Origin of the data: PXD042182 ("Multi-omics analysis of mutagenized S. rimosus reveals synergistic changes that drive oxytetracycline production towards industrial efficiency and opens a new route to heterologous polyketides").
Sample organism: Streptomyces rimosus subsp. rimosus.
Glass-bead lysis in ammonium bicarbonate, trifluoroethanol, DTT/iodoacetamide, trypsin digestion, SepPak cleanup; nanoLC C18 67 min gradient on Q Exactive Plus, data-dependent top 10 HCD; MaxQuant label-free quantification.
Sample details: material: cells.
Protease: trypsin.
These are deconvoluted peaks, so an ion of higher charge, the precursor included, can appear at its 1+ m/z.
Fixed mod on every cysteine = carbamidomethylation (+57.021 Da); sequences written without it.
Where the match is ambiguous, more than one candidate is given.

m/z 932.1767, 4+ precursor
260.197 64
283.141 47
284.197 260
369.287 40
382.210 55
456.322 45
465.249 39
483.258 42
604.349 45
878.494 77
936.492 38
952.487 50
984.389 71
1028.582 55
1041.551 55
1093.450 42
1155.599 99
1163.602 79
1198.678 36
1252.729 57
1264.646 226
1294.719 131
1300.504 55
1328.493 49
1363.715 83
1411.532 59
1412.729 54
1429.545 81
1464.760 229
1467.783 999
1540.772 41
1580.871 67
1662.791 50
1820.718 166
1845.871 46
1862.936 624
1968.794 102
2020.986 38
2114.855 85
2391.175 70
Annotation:
y2+	260.20
y4+	456.32
y8+	878.49
y9+	1041.55
y10+	1155.60
y13+	1412.73
y15+	1540.77
y19+	2020.99
b12+	1328.49
b13+	1429.55
b16+	1820.72
b17++	984.39
b18+	2114.86
b19++	1093.45
b13-H2O+	1411.53
a12+	1300.50
Top candidate: AQGSHMYDEDGHTYLDFFAGAGSLNYGHNNPVLK, 90%
PTMs: none; Calculated monoisotopic mass: 3724.6641 Da; Precursor error: +3.6 ppm; Backbone bonds with an ion: 13 of 33; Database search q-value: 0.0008; Observed mass: 3724.678 Da; Stretches of unproven order: A1-H12, Y14-L15, G20-A21, G22-L24, G27-N30, P31-V32, L33-K34